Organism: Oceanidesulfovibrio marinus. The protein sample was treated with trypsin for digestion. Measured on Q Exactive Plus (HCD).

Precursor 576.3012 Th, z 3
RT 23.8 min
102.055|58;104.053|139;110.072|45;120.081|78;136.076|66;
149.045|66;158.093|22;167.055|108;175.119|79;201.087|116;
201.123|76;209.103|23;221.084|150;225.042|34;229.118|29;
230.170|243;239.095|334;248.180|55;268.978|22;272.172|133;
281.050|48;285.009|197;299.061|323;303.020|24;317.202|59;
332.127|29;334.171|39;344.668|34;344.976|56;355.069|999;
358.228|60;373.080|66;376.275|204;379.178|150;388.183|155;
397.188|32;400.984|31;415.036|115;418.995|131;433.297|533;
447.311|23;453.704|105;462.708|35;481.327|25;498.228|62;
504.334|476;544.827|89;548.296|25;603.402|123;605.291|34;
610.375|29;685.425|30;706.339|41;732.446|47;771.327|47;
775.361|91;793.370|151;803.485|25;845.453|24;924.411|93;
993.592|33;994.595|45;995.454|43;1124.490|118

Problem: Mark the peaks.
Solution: [(376.275, "y1 +K[+229.1629]"), (433.297, "y2 +G"), (504.334, "y3 +A"), (603.402, "y4 +V"), (732.446, "y5 +E"), (803.485, "y6 +A"), (317.202, "b1 +[+229.1629]-S"), (605.291, "b3 +C[+57.0215]Q"), (706.339, "b4 +T"), (793.370, "b5 +S"), (924.411, "b6 +M"), (995.454, "b7 +A"), (1124.490, "b8 +E"), (775.361, "b5-H2O"), (332.127, "internal MAE"), (102.055, "immonium E"), (104.053, "immonium M"), (230.170, "cleaved tag")]

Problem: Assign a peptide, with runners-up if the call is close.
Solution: [+229.1629]-SC[+57.0215]QTSMAEVAGK[+229.1629]
ID confidence: high